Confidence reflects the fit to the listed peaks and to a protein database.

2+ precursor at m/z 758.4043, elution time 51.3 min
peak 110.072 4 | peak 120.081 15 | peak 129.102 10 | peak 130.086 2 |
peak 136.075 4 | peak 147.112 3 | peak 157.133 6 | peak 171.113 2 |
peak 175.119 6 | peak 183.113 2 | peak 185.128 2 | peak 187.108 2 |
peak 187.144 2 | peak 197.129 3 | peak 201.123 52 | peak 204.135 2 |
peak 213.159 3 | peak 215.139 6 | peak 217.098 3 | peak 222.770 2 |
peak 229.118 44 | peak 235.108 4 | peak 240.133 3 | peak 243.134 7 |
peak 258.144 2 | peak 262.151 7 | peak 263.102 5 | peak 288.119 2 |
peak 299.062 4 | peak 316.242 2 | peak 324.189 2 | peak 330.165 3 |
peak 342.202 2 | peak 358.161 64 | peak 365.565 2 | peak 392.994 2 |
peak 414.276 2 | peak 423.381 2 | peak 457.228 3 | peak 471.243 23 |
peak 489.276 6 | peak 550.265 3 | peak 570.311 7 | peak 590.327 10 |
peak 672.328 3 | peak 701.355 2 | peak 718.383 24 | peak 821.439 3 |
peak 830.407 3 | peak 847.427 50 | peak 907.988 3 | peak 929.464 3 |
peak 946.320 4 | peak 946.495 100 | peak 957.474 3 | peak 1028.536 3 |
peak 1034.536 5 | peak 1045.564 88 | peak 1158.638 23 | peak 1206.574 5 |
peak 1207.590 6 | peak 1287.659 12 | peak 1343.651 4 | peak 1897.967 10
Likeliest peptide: DIEIVVEQTQVSR (near certain)
Theoretical neutral mass: 1514.7940 Da
Intensity explained: 78%
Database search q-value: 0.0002
Protein: Nascent polypeptide-associated complex subunit alpha (EGD2, Q5ANP2)
Order taken from the database: D1-I2, Q10-V11
Peak labels: y1 (175.119); y2 (262.151); y4 (489.276); y5 (590.327); y6 (718.383); y7 (847.427); y8 (946.495); y9 (1045.564); y10 (1158.638); b2 (229.118); b3 (358.161); b4 (471.243); b5 (570.311); y6-NH3 (701.355); y7-NH3 (830.407); y8-NH3 (929.464); y9-NH3 (1028.536); a2 (201.123); a3 (330.165); int(VS) (187.108); int(IV) (213.159); int(IE-CO) (215.139); int(IE) (243.134); int(EIV-H2O) (324.189); int(EIV) (342.202)

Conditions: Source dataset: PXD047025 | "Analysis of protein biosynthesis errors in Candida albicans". The origin of the sample is Candida albicans. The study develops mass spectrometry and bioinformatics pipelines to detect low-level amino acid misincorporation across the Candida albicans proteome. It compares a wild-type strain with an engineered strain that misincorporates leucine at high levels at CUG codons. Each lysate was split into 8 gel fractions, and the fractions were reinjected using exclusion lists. Experimental condition: strain: T0; genotype: wild type; material: cells; medium: YPD; time: exponential phase (OD 1.0-1.5). Enzymatic digestion was performed using trypsin. Instrument: Q Exactive.